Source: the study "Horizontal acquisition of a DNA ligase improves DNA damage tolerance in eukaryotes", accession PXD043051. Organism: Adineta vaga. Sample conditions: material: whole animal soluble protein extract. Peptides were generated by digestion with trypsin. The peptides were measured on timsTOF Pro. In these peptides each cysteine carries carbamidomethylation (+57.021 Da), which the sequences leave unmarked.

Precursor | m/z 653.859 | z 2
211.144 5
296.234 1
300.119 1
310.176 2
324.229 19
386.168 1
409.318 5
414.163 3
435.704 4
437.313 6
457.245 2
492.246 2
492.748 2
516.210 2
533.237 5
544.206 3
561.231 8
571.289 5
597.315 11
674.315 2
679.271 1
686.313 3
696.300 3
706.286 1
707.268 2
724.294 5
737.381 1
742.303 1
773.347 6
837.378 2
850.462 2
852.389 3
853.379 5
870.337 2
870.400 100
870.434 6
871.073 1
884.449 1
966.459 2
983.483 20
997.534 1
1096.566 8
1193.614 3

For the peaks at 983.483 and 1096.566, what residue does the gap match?
Gap 113.083: leucine or isoleucine (L/I), residue mass 113.084.

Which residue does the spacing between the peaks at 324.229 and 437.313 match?
Gap 113.084: leucine or isoleucine (L/I), residue mass 113.084.

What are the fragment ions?
ion	m/z
y2	310.176
y3	457.245
y4	571.289
y5	686.313
y6	773.347
y7	870.400
y7++	435.704
y8	983.483
y8++	492.246
y9	1096.566
y10	1193.614
y10++	597.315
b2	211.144
b3	324.229
b4	437.313
b8	850.462
b9	997.534
y7-H2O	852.389
y7-NH3	853.379
y8-NH3	966.459
a3	296.234
a4	409.318
int(PSD)	300.119
int(PSDN)	414.163
int(PSDNF)	561.231
int(PSDNFY)	724.294
y8++ iso1	492.748

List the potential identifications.
IPIIPSDNFYK
ID confidence: very high